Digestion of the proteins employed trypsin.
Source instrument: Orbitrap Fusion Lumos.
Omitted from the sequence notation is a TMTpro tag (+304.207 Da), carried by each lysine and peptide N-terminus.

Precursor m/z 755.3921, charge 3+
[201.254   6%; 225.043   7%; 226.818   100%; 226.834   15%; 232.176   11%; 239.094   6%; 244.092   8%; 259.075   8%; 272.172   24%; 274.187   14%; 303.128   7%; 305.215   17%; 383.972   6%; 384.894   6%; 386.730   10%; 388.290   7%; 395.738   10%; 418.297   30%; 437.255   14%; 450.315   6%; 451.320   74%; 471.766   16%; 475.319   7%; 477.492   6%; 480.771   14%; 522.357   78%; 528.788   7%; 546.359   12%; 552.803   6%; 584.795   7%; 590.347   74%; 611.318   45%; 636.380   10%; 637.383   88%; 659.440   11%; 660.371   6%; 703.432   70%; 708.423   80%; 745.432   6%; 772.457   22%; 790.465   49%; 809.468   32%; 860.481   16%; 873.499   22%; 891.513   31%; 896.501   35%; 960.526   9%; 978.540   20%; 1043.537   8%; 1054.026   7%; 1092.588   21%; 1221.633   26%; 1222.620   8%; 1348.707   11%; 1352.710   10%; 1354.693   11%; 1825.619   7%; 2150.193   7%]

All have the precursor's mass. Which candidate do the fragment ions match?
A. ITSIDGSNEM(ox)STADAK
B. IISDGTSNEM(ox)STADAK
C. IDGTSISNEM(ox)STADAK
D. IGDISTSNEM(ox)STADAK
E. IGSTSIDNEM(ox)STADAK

Option D: IGDISTSNEM(ox)STADAK. Matches among the b and y ions: 12 for A, 13 for B, 13 for C, 16 for D and 12 for E.

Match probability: 0.99
Interpreted peaks: y3 637.38 | y4 708.42 | y2 522.36 | b3 590.35 | y1 451.32 | b4 703.43 | b5 790.47 | y6 896.50 | y5 809.47 | b6 891.51 | b1 418.30 | b9 1221.63 | b5-H2O 772.46 | b6-H2O 873.50 | b8 1092.59 | b7 978.54 | cleaved tag 305.22 | b7-H2O 960.53 | y9-CH4SO 1222.62 | y7 1043.54 | int NE 244.09 | int TSN 303.13 | b2 475.32